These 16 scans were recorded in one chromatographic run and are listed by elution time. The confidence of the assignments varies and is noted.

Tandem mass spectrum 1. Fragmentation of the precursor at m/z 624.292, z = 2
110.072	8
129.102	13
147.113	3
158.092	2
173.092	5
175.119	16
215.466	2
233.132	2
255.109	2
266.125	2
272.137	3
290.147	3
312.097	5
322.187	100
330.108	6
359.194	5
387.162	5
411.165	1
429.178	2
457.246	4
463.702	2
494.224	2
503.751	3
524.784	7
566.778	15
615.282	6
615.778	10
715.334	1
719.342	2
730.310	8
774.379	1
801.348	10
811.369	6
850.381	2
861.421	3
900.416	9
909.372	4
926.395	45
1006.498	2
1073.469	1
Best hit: DRDSHTVDFR (0.99)
Chemical formula: C51H78N18O19
Protein's organism: Mus musculus
Annotation:
- 110.072: imm. H
- 158.092: y1-NH3
- 175.119: y1
- 255.109: b2-NH3
- 272.137: b2
- 322.187: y2
- 387.162: b3
- 463.702: b8++
- 566.778: y9++
- 615.282: parent-H2O++
- 615.778: parent-NH3++
- 811.369: b7
- 861.421: y7
- 909.372: b8-NH3
- 926.395: b8
- 1073.469: b9

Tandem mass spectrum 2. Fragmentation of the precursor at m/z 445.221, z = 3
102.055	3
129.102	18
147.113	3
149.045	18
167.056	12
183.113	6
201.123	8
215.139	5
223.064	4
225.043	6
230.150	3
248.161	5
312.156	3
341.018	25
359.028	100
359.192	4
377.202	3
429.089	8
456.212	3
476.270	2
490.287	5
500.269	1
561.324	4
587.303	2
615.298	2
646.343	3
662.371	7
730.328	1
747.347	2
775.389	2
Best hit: KLEEDDQTKDI (0.90)
Chemical formula: C55H92N14O24
Protein's organism: Mus musculus
Annotation:
- 102.055: imm. E
- 476.270: y4
- 500.269: b4
- 587.303: y5-NH3
- 615.298: b5
- 730.328: b6
Probably mixed in: EVTAIETK, 2+, precursor 445.75. Ions: y1 147.113, y2 248.161, y3 377.202, y4 490.287, y5 561.324, y6 662.371

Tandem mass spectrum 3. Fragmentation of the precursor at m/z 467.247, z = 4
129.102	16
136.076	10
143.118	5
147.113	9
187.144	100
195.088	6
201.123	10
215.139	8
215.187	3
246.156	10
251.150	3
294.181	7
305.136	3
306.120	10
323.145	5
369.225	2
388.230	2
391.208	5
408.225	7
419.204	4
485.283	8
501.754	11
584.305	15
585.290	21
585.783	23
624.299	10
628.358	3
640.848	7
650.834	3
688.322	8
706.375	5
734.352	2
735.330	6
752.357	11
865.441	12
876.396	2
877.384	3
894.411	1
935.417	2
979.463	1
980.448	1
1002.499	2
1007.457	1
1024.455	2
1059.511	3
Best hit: no reliable match
Several fragments fit a peptide of similar m/z: TIQGHLQSENFK, 3+, precursor 467.91. Ions: y1 147.113, b2 215.139, y2 294.181, y3 408.225, y5 624.299, y6 752.357, y7 865.441, y8 1002.499

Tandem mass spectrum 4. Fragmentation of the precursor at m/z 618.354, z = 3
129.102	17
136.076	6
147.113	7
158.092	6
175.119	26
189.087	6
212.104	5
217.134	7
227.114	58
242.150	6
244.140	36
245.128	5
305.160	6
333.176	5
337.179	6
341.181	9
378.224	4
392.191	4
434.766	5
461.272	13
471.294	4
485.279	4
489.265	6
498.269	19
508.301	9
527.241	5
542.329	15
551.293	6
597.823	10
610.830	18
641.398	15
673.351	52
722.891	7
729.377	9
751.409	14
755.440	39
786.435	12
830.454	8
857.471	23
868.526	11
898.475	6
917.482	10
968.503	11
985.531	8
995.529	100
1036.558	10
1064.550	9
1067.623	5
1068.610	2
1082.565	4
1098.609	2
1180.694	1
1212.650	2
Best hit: KGTLAAVNIQALPDKGEK (0.99)
Chemical formula: C81H141N23O26
Protein's organism: Mus musculus
Annotation:
- 129.102: y1-H2O
- 147.113: y1
- 242.150: int(AAV)
- 333.176: y3
- 337.179: y6++
- 341.181: int(PDK)
- 378.224: b8++
- 434.766: b9++
- 461.272: y4
- 471.294: b5
- 542.329: b6
- 597.823: y11-H2O++
- 641.398: b7
- 673.351: y6
- 755.440: b8
- 786.435: y7
- 857.471: y8
- 868.526: b9
- 968.503: y9-NH3
- 985.531: y9
- 1067.623: b11
- 1098.609: y10
- 1180.694: b12
- 1212.650: y11

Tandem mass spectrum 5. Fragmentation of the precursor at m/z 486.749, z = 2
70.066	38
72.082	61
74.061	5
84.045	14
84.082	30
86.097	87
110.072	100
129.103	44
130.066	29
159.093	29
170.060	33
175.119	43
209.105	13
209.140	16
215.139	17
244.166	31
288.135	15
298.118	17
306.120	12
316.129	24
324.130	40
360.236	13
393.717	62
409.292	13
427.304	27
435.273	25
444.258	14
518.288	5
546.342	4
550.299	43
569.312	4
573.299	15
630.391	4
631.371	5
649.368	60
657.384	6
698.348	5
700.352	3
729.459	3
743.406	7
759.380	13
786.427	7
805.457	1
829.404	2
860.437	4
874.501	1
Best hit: DAHVDFLR (0.99)
Chemical formula: C43H65N13O13
Protein's organism: Mus musculus
Annotation:
- 72.082: imm. V
- 86.097: imm. L/I
- 110.072: imm. H
- 175.119: y1
- 209.105: int(AH)
- 306.120: b3-H2O
- 324.130: b3
- 393.717: y6++
- 435.273: y3
- 550.299: y4
- 649.368: y5
- 786.427: y6

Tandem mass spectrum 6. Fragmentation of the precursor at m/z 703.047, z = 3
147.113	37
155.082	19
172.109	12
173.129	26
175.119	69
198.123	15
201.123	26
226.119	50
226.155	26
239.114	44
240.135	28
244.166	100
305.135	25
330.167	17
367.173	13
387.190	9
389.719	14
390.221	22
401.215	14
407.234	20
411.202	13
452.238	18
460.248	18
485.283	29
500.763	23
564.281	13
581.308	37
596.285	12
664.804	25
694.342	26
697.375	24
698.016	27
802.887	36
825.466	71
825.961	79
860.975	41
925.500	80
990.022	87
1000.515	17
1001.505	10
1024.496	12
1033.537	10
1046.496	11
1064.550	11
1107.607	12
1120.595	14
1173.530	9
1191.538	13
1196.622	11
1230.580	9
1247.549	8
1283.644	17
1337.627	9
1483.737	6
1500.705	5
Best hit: not identified

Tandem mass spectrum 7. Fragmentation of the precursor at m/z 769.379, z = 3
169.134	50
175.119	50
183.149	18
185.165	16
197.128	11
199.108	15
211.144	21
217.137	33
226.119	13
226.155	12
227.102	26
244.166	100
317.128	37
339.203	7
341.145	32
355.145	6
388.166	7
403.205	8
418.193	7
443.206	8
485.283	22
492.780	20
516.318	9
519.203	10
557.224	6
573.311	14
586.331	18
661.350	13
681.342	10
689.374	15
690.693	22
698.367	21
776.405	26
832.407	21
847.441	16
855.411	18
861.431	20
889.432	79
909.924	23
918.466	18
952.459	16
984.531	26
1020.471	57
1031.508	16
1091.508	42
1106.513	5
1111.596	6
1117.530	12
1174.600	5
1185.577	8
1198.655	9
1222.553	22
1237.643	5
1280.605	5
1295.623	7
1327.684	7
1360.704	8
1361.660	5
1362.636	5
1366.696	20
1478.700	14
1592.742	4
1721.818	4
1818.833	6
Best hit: LMPENPTYGETAIEVSSKDPK (0.90)
Chemical formula: C100H160N24O36S
Protein's organism: Mus musculus
Annotation:
- 217.137: a2
- 226.155: y2-H2O
- 244.166: y2
- 341.145: int(PEN)
- 418.193: int(SSKD)
- 492.780: y9-H2O++
- 661.350: y6
- 861.431: y16++
- 909.924: y17-NH3++
- 918.466: y17++
- 984.531: y9-H2O
- 1031.508: y19++
- 1360.704: y13
Probably mixed in: MGQMAMGGAMGINNR, 2+, precursor 769.84. Ions: y1 175.119, b3 317.128, y3 403.205, b5 519.203, y5 573.311, y8 832.407, y9 889.432, y10 1020.471, y11 1091.508, y12 1222.553

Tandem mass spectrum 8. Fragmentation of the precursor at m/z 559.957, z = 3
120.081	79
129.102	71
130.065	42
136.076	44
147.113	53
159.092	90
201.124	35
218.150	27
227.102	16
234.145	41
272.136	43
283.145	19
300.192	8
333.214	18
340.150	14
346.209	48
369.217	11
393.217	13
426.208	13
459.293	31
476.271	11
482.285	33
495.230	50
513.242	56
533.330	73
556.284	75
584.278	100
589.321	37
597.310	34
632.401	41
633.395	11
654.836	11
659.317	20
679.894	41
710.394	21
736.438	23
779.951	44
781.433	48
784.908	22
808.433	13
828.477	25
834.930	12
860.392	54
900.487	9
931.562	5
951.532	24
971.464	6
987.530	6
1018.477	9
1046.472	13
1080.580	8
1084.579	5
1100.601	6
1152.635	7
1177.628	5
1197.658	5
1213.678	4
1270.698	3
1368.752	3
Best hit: QDLGSPEGIALDHLGR (0.90) / LREMESNWVSLVSK (0.05)
More than one peptide fits the precursor and some of the fragments.
Chemical formula: C71H116N22O25
Protein's organism: Mus musculus
Annotation (top candidate):
- 340.150: b3-NH3
- 476.271: y9++
- 482.285: y4
- 589.321: y11++
- 597.310: y5
- 710.394: y6
- 781.433: y7
- 951.532: y9
- 1080.580: y10
- 1177.628: y11
Probably mixed in: RDPGSAPSLGDRVPYVIIGAAK, 4+, precursor 560.56. Ions: y1 147.113, y2 218.150, b2 272.136, y4 346.209, b4 426.208, y5 459.293, b5 513.242, b6 584.278, y9 931.562

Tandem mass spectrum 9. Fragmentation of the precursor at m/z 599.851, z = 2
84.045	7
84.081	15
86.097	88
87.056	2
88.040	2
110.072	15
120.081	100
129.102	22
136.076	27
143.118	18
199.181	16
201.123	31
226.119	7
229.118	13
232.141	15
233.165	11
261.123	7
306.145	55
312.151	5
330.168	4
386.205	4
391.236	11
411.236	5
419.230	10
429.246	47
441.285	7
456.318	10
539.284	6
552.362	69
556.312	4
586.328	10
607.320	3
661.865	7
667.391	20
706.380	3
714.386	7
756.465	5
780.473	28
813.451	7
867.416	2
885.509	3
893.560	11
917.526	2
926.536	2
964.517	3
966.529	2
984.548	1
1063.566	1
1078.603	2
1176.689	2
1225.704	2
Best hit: unassigned

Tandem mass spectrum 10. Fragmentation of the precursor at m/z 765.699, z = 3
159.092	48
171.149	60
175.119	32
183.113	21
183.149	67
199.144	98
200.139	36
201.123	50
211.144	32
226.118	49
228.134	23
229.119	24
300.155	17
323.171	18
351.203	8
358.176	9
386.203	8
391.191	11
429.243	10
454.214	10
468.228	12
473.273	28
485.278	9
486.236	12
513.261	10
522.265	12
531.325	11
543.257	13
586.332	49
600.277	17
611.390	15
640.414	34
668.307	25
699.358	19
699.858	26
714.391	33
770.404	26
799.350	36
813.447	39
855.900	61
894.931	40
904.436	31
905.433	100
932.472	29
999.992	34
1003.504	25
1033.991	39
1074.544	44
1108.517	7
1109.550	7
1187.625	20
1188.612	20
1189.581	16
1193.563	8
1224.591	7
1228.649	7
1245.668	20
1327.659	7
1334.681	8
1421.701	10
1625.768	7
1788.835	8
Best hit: EVAWVIFDEIHYMRDSER (0.90)
Chemical formula: C103H151N27O31S
Protein's organism: Mus musculus
Annotation:
- 159.092: imm. W
- 175.119: y1
- 201.123: a2
- 229.119: b2
- 300.155: b3
- 391.191: y3
- 468.228: b4-H2O
- 486.236: b4
- 543.257: int(EIHY)
- 668.307: y10++
- 799.350: y12++
- 855.900: y13++
- 905.433: y14++
- 1033.991: y16++

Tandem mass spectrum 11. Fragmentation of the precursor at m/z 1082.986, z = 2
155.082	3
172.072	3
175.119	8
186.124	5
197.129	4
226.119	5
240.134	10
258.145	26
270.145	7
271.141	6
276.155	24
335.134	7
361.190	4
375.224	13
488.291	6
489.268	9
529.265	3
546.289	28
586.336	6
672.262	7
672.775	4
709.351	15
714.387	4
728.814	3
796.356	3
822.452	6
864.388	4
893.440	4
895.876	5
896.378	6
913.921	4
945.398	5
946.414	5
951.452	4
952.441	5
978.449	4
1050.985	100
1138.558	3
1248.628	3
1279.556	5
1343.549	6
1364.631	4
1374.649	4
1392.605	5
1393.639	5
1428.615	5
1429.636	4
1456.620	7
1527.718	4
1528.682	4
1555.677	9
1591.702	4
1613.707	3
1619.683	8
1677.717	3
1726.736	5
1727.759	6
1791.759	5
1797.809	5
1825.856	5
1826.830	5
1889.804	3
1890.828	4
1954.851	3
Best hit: none found

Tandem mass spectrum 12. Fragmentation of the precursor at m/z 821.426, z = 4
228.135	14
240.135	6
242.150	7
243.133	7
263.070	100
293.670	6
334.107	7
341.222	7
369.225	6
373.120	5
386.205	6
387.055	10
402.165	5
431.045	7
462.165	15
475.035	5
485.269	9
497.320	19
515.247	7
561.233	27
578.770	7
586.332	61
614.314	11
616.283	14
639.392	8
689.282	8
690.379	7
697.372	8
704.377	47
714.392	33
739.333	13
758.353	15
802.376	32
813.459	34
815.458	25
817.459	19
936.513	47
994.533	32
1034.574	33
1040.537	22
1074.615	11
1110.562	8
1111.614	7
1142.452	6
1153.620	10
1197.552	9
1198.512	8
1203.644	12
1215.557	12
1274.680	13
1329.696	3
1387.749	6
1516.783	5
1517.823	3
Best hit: EDDQKPLTSSNPVLELELAEEKLPMTLSR (0.90)
Chemical formula: C141H236N36O51S
Protein's organism: Mus musculus
Annotation:
- 704.377: y6
- 815.458: y14++
- 817.459: y7
- 936.513: y16++
- 1034.574: y18++
- 1040.537: b19++
- 1074.615: y9
- 1197.552: b11-H2O
- 1198.512: b11-NH3
- 1203.644: y10
- 1215.557: b11
- 1274.680: y11
- 1329.696: b24-H2O++
- 1387.749: y12
- 1516.783: y13

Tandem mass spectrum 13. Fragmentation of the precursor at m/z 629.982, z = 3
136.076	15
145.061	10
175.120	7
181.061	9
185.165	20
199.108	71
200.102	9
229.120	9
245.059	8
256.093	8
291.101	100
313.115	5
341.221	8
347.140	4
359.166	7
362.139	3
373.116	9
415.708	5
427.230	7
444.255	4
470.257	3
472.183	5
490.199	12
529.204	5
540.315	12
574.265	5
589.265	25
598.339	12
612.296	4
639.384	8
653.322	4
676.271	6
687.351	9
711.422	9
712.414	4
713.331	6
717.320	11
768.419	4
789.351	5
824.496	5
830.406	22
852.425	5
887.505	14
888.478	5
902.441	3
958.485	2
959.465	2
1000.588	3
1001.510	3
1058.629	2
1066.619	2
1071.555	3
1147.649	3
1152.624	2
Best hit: SPDDEFMNKLIYFLR (0.85)
Chemical formula: C87H130N20O25S
Protein's organism: Mus musculus
Annotation:
- 136.076: imm. Y
- 175.120: y1
- 589.265: b10++
- 598.339: y4
- 711.422: y5
- 824.496: y6
- 852.425: y13++

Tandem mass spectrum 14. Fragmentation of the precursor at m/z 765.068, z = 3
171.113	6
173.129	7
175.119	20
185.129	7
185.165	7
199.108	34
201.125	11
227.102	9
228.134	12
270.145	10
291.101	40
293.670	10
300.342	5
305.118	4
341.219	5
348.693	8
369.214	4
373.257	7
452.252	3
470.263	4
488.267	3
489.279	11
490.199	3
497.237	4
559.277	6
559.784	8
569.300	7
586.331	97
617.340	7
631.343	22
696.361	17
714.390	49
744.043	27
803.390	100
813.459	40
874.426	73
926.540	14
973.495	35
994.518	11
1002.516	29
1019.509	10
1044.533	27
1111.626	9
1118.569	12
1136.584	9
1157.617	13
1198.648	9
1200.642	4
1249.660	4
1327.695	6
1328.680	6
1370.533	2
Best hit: ISSVTFLSDSVLAVAGDEEVVR (0.90)
Chemical formula: C100H165N25O36
Protein's organism: Mus musculus
Annotation:
- 171.113: int(AV)
- 173.129: a2
- 175.119: y1
- 185.129: int(LA)
- 201.125: b2
- 228.134: int(VAG)
- 270.145: b3-H2O
- 369.214: b4-H2O
- 373.257: y3
- 470.263: b5-H2O
- 488.267: b5
- 631.343: y5
- 803.390: y7
- 874.426: y8
- 973.495: y9
- 994.518: y19-H2O++
- 1019.509: b10-H2O
- 1044.533: y10
- 1118.569: b11-H2O
- 1136.584: b11
- 1157.617: y11
- 1249.660: b12

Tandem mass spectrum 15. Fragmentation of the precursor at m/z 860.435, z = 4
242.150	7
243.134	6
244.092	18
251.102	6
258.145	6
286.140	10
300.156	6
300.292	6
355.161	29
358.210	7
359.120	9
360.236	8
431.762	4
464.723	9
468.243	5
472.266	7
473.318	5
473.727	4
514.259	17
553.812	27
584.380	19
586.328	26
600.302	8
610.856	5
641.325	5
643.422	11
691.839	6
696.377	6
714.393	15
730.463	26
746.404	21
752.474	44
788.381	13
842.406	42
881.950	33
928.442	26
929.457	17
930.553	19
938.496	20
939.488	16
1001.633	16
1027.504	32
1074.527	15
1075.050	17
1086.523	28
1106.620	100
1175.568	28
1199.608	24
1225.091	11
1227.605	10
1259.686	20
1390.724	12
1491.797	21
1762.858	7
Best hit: NEDIDRVPFLNSYIDGVTMEEATVSGILGKR (0.90)
Chemical formula: C149H240N40O51S
Protein's organism: Mus musculus
Annotation:
- 244.092: b2
- 258.145: int(GVT)
- 286.140: int(IDG)
- 358.210: int(PFL)
- 359.120: b3
- 360.236: y3
- 473.318: y4
- 600.302: b10++
- 643.422: y6
- 691.839: b12-H2O++
- 730.463: y7
- 746.404: y14++
- 842.406: b7
- 881.950: y17++
- 938.496: y18++
- 1086.523: b9
- 1199.608: b10
- 1259.686: y12
- 1390.724: y13
- 1491.797: y14

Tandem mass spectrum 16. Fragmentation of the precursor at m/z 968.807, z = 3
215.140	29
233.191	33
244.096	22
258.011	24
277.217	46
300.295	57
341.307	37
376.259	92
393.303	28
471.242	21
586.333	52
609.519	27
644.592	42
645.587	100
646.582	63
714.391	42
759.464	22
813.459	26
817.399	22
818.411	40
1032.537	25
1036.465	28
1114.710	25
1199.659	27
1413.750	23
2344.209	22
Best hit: no reliable match

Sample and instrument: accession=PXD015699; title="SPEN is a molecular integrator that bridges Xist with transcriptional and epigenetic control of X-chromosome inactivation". This one is from Mus musculus. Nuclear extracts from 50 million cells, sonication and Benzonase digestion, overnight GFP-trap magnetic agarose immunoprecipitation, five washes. Experimental condition: material: nuclear extract; extract: GFP-trap immunoprecipitate. Protease: trypsin. Acquisition: HCD on Q Exactive HF-X.